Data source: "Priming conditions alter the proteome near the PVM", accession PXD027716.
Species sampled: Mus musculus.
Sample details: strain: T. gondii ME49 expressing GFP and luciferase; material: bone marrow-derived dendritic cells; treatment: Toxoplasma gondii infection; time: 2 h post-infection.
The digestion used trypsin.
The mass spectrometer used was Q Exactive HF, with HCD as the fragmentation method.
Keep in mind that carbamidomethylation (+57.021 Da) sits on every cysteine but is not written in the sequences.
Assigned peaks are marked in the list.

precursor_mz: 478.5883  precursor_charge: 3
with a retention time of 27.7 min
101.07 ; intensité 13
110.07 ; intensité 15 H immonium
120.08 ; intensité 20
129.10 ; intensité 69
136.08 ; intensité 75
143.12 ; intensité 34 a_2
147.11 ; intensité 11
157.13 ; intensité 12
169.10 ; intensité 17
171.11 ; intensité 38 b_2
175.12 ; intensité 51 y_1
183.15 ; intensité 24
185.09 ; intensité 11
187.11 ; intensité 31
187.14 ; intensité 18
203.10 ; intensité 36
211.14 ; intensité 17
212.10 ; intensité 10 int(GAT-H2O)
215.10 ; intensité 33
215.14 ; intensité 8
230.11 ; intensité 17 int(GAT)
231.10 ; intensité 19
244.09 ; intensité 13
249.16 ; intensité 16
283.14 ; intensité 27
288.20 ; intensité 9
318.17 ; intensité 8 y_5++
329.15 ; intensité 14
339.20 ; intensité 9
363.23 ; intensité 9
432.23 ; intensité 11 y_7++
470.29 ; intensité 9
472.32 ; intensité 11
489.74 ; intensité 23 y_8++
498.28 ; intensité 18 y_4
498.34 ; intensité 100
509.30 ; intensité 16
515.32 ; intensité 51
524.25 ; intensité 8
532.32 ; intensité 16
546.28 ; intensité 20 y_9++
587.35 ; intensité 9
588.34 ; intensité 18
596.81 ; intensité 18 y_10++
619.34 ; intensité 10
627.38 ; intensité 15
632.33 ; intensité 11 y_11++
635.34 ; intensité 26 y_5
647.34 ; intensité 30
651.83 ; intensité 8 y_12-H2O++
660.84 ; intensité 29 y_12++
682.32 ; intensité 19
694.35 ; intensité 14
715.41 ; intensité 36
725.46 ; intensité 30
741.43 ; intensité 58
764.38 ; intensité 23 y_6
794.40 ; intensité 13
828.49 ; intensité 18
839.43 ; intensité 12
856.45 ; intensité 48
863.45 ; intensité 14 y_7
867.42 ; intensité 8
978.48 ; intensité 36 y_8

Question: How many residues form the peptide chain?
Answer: The peptide is 13 residues long.

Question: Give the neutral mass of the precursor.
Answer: Using (m/z − 1.00728) × 3, the mass is 1432.743 Da.

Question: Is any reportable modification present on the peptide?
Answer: No, none.

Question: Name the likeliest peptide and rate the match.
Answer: LGATIDVEHSHVR [very strong]
Apparently also in the isolation window: VDNEPIIR/2 at m/z 478.26, with b_2 215.10, y_2 288.20, b_3 329.15, y_4 498.34, y_5 627.38, y_6 741.43, y_7 856.45